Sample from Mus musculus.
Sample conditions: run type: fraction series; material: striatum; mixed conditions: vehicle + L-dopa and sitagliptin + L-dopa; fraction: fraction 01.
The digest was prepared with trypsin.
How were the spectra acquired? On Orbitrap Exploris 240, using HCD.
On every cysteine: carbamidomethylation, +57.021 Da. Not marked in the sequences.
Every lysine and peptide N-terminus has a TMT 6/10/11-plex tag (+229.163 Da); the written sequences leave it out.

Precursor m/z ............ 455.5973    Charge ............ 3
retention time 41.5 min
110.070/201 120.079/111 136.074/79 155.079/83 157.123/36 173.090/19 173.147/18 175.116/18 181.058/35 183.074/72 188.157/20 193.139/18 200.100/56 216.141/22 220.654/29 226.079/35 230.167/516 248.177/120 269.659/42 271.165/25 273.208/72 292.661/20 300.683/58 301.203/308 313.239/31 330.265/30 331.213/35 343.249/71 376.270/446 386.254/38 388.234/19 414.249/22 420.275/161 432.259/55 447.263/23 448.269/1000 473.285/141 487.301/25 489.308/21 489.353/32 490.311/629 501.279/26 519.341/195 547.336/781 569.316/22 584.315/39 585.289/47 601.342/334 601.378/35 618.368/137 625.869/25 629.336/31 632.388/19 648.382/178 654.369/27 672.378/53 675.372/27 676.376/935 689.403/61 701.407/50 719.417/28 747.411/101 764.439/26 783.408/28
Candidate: AFVEAQNK
Confidence in the match: very high, 99%
Mods: only the fixed ones
Calculated monoisotopic mass: 1363.7865 Da
From protein: Prolyl endopeptidase (Prep, Q9QUR6)
Location: 41-48
Taxon: Mus musculus
Order not fixed by the main ion series: none
Peaks accounted for:
376.27,y1
490.31,y2
618.37,y3
689.40,y4
301.20,b1
448.27,b2
547.34,b3
676.38,b4
747.41,b5
473.29,y2-17
601.34,y3-17
672.38,y4-17
273.21,a1
420.28,a2
519.34,a3
648.38,a4
719.42,a5
200.10,AQ internal
120.08,imm(F)
230.17,tag ion